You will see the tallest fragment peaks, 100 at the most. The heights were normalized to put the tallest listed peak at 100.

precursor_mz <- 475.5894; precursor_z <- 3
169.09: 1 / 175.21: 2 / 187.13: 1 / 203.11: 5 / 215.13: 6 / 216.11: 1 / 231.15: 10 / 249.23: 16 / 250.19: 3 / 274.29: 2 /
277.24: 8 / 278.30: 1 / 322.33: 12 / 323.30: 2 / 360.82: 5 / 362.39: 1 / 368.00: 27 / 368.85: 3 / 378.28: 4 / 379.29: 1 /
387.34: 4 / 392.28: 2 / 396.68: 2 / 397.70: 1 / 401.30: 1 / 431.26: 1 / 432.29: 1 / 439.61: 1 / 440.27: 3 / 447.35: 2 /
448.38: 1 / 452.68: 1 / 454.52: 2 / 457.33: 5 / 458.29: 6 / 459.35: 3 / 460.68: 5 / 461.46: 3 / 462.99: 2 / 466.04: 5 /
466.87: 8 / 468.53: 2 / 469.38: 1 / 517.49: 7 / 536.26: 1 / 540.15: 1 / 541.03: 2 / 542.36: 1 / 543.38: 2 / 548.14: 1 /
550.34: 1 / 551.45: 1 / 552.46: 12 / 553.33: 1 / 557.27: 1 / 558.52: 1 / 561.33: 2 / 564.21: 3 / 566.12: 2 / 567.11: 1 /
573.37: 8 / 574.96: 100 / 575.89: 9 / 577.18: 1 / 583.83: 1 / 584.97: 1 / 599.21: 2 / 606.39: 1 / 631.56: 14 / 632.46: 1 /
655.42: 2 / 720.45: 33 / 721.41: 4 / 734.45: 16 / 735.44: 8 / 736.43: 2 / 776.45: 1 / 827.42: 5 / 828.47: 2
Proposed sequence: YLDLQGGKLDFR (very strong)
Calculated mass: 1423.7460 Da
Precursor mass error: +0.3 ppm
Explained intensity: 47%
Residues whose order the peaks leave open: L4-G6, G7-D10
Explained peaks:
- y1, 175.21
- a2, 249.23
- b2, 277.24
- y2, 322.33
- y6^2+, 368.00
- b3, 392.28
- y9^2+, 517.49
- b10^2+, 552.46
- y10^2+, 574.96
- y11^2+, 631.56

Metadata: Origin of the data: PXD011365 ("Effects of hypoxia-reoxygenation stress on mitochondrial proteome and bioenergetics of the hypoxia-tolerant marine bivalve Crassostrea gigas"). The sample originates from Magallana gigas. Proteins were cut into peptides with trypsin. Expect fragment mass errors of up to 0.5 m/z.